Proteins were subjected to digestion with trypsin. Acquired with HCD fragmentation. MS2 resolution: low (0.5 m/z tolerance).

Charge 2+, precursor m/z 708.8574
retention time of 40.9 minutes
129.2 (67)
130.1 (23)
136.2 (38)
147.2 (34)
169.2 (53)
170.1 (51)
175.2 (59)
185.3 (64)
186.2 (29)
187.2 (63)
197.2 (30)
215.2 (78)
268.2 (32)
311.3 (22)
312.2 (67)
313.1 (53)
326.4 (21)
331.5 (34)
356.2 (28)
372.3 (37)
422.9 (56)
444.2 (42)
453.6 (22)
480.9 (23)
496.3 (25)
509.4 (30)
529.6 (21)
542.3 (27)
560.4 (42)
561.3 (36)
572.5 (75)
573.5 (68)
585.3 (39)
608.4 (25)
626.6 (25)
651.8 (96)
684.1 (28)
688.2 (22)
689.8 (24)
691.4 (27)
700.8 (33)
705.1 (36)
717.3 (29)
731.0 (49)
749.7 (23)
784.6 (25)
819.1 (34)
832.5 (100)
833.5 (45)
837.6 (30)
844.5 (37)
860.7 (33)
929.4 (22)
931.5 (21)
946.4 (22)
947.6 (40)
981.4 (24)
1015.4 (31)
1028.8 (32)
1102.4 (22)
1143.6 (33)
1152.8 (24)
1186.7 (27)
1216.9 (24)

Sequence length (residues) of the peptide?
Residue count: 13.

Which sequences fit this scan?
DVTGAERDEGVLR
Confidence: firm, 99%

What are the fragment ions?
b2 215.2
a2 187.2
y1 175.2
y7++ or b8++ 422.9
b5 444.2
y7 844.5
b2-H2O 197.2
b4-NH3 or b7-H2O++ 356.2
y10-H2O++ 542.3